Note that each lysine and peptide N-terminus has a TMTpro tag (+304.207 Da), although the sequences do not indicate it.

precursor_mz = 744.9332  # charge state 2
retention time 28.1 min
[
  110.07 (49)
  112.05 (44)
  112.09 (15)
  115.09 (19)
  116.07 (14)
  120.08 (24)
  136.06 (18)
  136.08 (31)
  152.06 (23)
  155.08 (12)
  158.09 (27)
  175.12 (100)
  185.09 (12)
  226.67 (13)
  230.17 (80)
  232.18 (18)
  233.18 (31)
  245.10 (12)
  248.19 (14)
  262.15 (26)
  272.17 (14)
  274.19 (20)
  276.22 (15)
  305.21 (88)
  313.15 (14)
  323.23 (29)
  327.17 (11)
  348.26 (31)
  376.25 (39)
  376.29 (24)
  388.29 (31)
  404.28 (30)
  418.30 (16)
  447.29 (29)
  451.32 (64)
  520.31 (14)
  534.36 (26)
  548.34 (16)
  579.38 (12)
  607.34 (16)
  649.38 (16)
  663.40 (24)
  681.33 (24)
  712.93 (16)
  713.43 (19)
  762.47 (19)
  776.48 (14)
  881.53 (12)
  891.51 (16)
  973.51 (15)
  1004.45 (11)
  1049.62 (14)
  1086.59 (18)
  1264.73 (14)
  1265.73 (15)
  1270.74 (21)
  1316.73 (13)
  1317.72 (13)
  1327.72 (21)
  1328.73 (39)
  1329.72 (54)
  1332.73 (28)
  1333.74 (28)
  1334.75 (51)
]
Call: AATTIEM[+15.9949]K [90%]
Mods: oxidation on M7
Mass error: +0.3 ppm
Matched intensity: 26%
Bond coverage: 7 of 7
Protein's organism: Homo sapiens
Order taken from the database: none
Fragment assignments:
| m/z | ion |
|---|---|
| 305.21 | whole tag |
| 348.26 | a1+ |
| 376.25 | b1+ |
| 447.29 | b2+ |
| 451.32 | y1+ |
| 534.36 | y2-CH4SO+ |
| 548.34 | b3+ |
| 649.38 | b4+ |
| 663.40 | y3-CH4SO+ |
| 712.93 | p-CH4SO++ |
| 713.43 | p-CH4SO++ 13C |
| 762.47 | b5+ |
| 776.48 | y4-CH4SO+ |
| 891.51 | b6+ |
| 1049.62 | y7-CH4SO+ |

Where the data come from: Sample organism: Homo sapiens. Conditions of this sample: strain: LNCaP; material: nuclear lysate. Enzyme: trypsin. For these measurements the instrument was Orbitrap Exploris 480 and fragmentation was done by HCD.